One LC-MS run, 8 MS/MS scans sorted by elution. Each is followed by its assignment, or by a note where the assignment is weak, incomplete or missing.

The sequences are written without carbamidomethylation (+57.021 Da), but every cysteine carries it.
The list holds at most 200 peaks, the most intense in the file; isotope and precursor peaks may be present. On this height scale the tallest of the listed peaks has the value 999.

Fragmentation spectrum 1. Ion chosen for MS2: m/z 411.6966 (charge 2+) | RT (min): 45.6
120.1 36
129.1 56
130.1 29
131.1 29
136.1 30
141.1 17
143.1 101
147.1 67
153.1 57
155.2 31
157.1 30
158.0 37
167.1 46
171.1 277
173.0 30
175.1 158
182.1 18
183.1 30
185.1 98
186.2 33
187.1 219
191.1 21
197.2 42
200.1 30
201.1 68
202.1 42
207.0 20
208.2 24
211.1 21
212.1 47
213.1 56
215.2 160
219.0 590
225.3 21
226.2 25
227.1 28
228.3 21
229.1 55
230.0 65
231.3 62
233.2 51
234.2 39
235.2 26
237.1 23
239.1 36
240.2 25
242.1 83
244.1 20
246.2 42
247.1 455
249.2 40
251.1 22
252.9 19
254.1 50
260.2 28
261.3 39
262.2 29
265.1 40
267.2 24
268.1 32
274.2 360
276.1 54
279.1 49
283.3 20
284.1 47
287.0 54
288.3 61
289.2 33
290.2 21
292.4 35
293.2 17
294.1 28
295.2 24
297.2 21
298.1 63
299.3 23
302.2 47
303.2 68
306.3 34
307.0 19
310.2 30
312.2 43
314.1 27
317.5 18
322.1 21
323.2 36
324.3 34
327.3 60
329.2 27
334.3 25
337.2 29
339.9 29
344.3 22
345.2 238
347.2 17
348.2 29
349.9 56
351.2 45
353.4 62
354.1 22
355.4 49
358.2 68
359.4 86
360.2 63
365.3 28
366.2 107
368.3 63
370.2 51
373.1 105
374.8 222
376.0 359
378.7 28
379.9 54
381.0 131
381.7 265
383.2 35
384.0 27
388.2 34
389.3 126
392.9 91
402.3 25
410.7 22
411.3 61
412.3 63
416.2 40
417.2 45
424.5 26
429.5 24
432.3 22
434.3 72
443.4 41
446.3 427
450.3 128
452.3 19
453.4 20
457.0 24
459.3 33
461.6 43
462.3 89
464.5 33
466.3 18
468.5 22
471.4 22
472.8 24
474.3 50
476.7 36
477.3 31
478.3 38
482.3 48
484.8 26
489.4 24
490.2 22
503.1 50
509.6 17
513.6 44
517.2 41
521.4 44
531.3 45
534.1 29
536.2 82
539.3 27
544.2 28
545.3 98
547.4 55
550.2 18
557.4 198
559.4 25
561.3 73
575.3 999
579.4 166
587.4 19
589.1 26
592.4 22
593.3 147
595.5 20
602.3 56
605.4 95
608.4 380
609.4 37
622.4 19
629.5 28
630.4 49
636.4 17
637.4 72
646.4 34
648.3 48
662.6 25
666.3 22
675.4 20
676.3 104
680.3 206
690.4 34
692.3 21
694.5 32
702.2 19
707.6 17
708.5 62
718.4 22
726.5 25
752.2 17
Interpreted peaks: none made
Interpretation: unidentified

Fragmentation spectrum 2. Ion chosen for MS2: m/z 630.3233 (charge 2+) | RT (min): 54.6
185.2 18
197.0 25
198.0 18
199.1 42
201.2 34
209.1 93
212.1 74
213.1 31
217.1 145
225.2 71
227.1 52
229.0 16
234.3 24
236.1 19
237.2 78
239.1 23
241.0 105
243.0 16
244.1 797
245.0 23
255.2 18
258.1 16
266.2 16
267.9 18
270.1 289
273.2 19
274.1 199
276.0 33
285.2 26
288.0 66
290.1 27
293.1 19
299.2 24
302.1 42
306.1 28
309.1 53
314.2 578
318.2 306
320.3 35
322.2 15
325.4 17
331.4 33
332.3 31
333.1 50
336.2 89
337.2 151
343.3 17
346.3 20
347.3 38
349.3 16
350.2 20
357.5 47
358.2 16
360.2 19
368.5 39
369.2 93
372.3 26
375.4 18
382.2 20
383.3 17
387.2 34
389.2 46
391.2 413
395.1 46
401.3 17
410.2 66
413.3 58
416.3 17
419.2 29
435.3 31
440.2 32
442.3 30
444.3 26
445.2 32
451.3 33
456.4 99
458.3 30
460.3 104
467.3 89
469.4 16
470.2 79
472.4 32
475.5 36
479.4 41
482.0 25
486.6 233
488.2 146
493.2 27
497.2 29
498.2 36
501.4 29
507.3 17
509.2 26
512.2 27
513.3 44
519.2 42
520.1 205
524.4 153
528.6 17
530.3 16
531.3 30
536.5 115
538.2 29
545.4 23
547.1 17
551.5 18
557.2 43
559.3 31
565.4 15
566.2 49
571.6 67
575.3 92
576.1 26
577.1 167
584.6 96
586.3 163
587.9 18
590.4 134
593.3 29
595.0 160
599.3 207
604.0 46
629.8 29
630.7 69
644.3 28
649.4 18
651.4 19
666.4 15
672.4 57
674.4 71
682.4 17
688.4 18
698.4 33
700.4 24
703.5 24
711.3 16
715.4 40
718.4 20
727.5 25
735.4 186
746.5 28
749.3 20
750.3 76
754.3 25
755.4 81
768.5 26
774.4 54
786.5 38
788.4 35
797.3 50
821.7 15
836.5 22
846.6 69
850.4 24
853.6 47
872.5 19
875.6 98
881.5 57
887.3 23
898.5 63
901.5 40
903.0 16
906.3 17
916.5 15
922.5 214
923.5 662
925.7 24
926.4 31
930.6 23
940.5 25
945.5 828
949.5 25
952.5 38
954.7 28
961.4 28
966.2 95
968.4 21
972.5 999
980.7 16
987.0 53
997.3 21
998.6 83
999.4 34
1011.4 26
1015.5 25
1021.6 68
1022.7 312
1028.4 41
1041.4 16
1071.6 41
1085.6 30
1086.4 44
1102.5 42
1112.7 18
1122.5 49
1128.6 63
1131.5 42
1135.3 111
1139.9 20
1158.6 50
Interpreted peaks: 972.5 = y9, 314.2 = y3-NH3, 270.1 = b3-H2O, 274.1 = y2, 586.3 = b6, 536.5 = y10++, 460.3 = y4, 875.6 = y8, 575.3 = y5, 674.4 = y6, 288.0 = b3, 1071.6 = y10, 788.4 = y7, 472.4 = b5, 1085.6 = b11, 444.3 = a5, 968.4 = b10-H2O
Interpretation: STVPSNVDEGVR
Confidence in the match: fairly confident
PTMs: none
Mass error: +13.2 ppm
Residues whose order the peaks leave open: S1-T2, E9-G10

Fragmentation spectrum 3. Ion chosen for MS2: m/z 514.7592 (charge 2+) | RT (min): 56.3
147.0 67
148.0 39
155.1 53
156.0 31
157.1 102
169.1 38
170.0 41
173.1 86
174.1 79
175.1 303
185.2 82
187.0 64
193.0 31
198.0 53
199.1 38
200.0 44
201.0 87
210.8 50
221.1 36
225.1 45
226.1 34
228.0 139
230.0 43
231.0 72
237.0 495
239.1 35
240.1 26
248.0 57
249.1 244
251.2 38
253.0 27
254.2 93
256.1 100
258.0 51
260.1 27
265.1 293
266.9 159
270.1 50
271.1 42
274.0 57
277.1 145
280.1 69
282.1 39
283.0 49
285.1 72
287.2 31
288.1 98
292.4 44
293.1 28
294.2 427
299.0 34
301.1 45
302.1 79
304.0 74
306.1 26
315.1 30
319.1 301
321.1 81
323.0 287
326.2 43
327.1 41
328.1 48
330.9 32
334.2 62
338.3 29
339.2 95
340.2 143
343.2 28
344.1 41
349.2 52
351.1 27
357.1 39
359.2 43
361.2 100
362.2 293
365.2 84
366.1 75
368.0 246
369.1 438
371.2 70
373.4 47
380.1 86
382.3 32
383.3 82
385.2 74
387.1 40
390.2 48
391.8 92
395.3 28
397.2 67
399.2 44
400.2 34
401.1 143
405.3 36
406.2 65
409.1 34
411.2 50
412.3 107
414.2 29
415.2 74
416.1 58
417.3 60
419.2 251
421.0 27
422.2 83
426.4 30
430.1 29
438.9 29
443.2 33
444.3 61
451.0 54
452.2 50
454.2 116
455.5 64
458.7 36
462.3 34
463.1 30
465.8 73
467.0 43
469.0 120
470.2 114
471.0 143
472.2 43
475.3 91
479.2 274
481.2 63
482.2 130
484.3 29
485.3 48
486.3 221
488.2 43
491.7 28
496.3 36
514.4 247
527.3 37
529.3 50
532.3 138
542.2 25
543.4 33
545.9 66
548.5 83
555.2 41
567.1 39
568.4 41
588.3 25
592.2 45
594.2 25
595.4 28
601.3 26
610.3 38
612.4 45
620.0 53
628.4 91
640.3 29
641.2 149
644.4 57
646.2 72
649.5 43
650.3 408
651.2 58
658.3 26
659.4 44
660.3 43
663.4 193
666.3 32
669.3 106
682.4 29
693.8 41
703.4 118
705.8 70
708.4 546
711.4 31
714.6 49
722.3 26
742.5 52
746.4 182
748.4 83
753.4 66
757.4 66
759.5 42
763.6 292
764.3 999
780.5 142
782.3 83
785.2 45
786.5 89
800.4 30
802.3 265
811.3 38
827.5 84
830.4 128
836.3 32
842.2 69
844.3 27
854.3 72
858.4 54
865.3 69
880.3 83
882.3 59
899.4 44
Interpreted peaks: 764.3 = y7, 237.0 = a2, 265.1 = b2, 362.2 = y3, 479.2 = b4-H2O, 419.2 = y4, 663.4 = y6, 746.4 = y7-H2O, 532.3 = y5, 147.0 = y1, 882.3 = b8, 592.2 = b5-H2O, 610.3 = b5
Interpretation: TYTMLGSQK
Confidence in the match: fairly confident
PTMs: none
Mass error: +2.9 ppm
Residues whose order the peaks leave open: T1-Y2, S7-Q8

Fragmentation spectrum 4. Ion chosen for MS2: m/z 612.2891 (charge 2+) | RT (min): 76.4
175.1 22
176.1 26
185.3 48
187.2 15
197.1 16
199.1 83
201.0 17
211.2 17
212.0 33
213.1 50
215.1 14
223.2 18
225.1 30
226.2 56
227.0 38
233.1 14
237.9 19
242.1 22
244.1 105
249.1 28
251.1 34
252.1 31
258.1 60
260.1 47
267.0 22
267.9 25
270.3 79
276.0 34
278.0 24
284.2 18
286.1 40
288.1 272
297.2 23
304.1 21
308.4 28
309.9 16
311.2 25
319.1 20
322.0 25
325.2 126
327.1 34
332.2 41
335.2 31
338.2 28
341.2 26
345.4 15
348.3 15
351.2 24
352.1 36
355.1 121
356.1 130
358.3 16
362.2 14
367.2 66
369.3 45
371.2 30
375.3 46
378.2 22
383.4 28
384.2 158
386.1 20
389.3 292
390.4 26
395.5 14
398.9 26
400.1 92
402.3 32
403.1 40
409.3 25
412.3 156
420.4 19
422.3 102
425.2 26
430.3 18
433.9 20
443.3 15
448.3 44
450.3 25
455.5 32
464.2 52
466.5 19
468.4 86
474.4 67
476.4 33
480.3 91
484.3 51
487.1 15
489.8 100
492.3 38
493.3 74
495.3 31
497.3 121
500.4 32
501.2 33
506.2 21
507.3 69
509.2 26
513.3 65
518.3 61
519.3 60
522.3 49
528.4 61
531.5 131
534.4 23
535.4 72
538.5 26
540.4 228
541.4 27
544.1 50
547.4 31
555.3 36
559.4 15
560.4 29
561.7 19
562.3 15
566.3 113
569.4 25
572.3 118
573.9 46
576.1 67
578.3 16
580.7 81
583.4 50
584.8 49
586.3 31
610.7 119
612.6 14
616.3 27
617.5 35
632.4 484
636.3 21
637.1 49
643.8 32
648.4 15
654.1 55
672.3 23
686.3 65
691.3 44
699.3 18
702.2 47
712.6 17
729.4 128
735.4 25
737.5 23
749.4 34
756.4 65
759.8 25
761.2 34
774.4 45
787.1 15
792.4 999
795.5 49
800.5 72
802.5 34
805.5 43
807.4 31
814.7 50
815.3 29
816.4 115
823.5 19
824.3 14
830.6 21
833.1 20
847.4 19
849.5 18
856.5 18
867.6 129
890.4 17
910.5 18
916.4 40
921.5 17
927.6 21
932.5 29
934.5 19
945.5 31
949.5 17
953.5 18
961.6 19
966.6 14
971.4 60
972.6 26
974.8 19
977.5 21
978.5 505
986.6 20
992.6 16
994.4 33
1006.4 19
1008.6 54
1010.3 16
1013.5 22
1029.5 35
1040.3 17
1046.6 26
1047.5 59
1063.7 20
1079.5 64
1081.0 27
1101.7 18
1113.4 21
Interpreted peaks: none made
Interpretation: no peptide assigned

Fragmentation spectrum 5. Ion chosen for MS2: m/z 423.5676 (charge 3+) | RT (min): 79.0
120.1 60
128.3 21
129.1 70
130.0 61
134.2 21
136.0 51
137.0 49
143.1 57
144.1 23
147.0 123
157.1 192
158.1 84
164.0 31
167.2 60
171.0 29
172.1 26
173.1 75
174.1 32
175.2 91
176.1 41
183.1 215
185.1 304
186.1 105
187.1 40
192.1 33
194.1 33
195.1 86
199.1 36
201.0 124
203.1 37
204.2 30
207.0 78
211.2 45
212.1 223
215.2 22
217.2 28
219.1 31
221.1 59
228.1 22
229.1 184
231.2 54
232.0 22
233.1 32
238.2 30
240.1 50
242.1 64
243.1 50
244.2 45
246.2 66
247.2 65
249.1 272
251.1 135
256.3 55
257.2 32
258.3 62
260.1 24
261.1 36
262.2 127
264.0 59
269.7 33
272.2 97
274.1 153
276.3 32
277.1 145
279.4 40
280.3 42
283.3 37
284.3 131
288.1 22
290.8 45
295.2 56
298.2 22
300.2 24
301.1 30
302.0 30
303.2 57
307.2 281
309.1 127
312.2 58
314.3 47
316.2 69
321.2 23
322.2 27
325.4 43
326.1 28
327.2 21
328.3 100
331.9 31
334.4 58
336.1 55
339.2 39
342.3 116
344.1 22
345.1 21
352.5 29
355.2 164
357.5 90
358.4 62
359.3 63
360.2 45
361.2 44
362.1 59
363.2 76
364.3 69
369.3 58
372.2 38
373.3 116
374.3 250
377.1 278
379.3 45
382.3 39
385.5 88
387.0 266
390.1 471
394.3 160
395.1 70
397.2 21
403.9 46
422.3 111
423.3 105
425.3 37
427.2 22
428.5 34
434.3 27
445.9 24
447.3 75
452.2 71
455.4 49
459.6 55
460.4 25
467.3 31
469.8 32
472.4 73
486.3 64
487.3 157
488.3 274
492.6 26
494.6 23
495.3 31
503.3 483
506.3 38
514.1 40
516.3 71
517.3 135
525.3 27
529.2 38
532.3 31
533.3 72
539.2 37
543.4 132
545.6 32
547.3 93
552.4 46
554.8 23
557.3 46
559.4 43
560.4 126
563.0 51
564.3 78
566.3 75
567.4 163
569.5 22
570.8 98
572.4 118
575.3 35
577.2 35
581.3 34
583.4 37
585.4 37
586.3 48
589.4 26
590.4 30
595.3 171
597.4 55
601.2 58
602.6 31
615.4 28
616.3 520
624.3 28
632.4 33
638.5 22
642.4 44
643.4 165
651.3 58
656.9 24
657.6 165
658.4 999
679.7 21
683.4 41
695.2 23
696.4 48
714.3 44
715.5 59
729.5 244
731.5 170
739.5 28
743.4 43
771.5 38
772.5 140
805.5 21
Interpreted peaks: 488.3 = y4, 212.1 = b4++, 157.1 = y1-H2O, 274.1 = y2, 309.1 = b3, 175.2 = y1, 195.1 = b2
Interpretation: GHNNLSSATLVR
Confidence in the match: doubtful

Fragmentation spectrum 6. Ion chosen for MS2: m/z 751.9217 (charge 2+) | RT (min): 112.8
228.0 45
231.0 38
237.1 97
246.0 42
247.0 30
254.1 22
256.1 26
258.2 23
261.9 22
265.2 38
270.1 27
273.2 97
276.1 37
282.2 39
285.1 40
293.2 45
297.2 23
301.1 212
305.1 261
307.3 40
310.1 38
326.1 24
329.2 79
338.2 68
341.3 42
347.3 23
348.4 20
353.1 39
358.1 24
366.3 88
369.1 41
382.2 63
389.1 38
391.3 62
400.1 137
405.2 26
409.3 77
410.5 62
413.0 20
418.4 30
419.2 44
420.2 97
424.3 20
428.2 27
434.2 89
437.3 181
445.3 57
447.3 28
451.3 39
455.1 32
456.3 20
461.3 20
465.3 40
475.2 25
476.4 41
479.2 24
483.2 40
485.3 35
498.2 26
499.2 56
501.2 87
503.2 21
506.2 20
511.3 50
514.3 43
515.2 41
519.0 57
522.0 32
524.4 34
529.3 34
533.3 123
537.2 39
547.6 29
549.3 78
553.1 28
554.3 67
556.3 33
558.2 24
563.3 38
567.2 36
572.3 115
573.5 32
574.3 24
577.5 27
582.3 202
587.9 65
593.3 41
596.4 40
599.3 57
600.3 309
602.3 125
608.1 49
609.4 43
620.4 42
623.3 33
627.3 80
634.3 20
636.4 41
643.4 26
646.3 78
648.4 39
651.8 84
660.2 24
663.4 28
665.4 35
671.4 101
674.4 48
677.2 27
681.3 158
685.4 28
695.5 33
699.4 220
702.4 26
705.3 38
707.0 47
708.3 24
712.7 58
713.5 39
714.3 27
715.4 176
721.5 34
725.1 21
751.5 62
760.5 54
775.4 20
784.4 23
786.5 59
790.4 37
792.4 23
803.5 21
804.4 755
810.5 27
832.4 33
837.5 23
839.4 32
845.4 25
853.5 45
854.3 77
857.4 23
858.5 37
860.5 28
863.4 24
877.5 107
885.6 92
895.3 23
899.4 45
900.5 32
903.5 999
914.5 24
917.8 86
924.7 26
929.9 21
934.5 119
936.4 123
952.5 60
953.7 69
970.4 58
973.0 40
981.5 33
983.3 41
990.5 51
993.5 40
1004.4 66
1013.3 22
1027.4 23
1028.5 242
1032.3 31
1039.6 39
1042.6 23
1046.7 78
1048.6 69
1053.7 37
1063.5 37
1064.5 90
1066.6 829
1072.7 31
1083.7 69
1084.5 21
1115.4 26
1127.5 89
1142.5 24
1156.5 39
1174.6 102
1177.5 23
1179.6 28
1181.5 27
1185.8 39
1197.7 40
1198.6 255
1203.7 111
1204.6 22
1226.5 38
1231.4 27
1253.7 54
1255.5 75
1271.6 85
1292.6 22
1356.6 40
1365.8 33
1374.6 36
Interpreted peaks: 903.5 = y9, 1066.6 = y10, 804.4 = y8, 600.3 = b5, 305.1 = y3, 1198.6 = b11, 699.4 = b6, 582.3 = b5-H2O, 437.3 = b4, 681.3 = b6-H2O, 602.3 = y11++, 533.3 = y5, 572.3 = a5, 1203.7 = y11, 671.4 = a6, 420.2 = y4, 885.6 = y9-H2O, 646.3 = y6, 409.3 = a4, 1048.6 = y10-H2O, 1083.7 = b10, 1356.6 = b13, 282.2 = b3-H2O, 839.4 = b8-H2O, 857.4 = b8, 1204.6 = y11 iso1
Interpretation: VTVHYVGTLLDGTK
Confidence in the match: confident
PTMs: none
Mass error: +9.8 ppm
Residues whose order the peaks leave open: V1-V3, G7-T8, G12-T13

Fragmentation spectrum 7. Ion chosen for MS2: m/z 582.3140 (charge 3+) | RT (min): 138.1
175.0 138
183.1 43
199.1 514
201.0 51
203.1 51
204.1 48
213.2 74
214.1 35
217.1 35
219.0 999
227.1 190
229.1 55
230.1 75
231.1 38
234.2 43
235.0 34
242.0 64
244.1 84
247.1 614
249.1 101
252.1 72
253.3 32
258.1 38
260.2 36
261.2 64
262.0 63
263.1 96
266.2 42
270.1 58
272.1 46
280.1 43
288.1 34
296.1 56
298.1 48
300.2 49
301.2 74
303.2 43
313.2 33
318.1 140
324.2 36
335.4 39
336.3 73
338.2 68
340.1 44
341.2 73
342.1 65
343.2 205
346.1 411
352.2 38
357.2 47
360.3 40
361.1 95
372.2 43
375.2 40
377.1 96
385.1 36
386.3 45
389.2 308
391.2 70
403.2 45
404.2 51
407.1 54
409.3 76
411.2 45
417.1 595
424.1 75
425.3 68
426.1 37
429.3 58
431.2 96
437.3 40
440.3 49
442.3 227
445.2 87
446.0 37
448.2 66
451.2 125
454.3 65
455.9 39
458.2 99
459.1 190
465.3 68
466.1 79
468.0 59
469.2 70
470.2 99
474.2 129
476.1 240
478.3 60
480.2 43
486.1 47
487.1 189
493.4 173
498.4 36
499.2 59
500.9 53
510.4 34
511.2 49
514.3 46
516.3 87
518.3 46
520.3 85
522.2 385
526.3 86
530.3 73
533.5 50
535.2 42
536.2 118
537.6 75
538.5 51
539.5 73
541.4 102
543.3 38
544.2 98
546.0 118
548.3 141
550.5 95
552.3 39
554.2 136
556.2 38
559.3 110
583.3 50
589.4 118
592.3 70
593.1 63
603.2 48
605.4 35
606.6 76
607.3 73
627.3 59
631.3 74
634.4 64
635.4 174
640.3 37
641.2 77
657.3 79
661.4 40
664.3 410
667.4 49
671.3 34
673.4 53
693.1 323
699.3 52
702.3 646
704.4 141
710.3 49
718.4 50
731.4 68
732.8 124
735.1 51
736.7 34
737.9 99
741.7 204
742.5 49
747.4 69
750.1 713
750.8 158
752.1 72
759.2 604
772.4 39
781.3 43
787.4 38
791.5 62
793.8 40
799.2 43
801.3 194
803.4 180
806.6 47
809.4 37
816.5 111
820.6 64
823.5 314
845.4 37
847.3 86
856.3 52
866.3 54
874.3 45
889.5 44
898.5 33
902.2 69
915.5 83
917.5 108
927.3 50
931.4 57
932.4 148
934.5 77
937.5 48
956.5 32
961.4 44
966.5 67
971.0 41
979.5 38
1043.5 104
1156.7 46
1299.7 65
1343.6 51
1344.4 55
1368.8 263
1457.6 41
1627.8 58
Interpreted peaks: 219.0 = a2, 750.1 = y13++, 702.3 = b6, 247.1 = b2, 759.2 = b7, 664.3 = y5, 522.2 = y9++, 693.1 = y12++, 823.5 = y14++, 476.1 = b4, 801.3 = y6, 459.1 = b4-NH3, 635.4 = y11++, 704.4 = b13++, 175.0 = y1, 451.2 = y3, 589.4 = b5, 1043.5 = y9, 541.4 = b10++, 458.2 = y7++, 361.1 = b3, 915.5 = y7
Interpretation: VFNDLLGANHVNLYR
Confidence in the match: confident
PTMs: none
Mass error: +8.3 ppm
Residues whose order the peaks leave open: V11-N12

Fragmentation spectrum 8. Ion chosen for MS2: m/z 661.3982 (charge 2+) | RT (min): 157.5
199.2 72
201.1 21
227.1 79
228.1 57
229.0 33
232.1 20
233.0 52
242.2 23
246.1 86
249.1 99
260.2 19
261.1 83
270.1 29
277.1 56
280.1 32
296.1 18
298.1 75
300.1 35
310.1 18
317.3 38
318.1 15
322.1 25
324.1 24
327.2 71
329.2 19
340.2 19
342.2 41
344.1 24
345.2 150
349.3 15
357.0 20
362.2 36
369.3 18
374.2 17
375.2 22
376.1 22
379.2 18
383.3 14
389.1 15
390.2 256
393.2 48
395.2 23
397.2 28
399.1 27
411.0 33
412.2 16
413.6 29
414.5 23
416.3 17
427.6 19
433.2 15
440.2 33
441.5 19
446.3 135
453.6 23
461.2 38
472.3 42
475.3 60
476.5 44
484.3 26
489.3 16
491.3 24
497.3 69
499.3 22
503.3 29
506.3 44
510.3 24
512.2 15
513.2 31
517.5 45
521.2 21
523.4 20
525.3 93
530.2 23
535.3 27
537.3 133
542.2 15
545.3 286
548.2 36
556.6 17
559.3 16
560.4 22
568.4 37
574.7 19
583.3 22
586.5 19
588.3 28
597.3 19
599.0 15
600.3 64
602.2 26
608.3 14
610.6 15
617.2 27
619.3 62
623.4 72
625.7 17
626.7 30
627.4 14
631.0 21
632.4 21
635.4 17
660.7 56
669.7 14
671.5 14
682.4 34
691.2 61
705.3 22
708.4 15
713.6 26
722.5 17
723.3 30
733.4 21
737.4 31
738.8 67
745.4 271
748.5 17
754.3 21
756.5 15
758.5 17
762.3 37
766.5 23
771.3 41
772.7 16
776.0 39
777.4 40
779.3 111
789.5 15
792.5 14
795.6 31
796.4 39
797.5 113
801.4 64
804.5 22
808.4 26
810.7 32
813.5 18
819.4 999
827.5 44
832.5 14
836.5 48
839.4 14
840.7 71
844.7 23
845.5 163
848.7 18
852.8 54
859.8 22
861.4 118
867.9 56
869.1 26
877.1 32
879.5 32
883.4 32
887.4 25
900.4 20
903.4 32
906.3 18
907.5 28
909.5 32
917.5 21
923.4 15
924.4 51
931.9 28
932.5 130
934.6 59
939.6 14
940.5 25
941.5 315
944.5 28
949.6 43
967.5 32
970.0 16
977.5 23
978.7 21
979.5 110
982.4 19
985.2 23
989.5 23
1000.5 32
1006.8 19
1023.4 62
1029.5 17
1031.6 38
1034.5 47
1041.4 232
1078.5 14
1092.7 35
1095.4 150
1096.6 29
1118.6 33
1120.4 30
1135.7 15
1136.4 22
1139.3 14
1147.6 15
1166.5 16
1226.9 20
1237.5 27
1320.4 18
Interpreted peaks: none made
Interpretation: unassigned

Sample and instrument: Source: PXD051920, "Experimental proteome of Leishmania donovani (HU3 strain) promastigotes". Sample from Leishmania donovani. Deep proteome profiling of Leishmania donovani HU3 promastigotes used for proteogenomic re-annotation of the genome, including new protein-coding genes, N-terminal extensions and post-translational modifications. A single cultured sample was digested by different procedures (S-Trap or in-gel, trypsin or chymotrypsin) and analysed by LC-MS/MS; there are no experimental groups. Mid-log promastigotes lysed in SDS/urea buffer; S-Trap trypsin digestion or short-run SDS-PAGE in-gel digestion with trypsin or chymotrypsin; C18 desalting; nanoLC (180 min gradient, C18) on LTQ-Orbitrap Velos Pro, top-20 DDA with dynamic exclusion. Recorded for this sample: strain: HU3; material: promastigote cells; time: mid-logarithmic growth phase; medium: RPMI with 10% fetal bovine serum and hemin. Digestion: trypsin. Instrument for these spectra: LTQ Orbitrap Velos. Fragment m/z values are accurate only to about 0.5.